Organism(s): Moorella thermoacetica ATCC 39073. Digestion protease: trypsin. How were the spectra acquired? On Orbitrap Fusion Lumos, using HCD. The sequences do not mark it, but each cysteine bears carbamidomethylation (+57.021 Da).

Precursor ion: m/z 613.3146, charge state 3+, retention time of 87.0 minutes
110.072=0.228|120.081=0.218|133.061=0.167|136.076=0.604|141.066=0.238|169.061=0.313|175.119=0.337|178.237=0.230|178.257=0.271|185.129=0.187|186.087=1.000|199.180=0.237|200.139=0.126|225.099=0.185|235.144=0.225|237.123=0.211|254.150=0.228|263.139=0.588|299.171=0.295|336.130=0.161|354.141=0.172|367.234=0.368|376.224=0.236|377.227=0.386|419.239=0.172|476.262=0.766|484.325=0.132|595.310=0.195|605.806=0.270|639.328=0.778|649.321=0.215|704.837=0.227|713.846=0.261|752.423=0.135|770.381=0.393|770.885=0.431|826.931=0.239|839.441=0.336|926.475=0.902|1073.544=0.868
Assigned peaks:
* 110.072 = H immonium
* 120.081 = F immonium
* 136.076 = Y immonium
* 169.061 = b2-NH3
* 175.119 = y1
* 186.087 = b2
* 225.099 = int. SH
* 299.171 = b3
* 336.130 = int. ESH-H2O
* 354.141 = int. ESH
* 419.239 = y3
* 476.262 = y4
* 605.806 = y10++
* 639.328 = y5
* 649.321 = y11++
* 704.837 = y12-H2O++
* 713.846 = y12++
* 770.381 = y13++
* 770.885 = y13++ M+1
* 826.931 = y14++
* 839.441 = y7
* 926.475 = y8
* 1073.544 = y9
Putative IDs:
* ANLIESHFSSLYGPFR [firm, 99%]
Modifications: none
Elemental formula: C85H124N22O24
Monoisotopic mass: 1836.9159 Da
Error: +3.3 ppm
Explained intensity: 69%
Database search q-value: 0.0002
Observed mass: 1836.922 Da
Specificity: one end was not made by the enzyme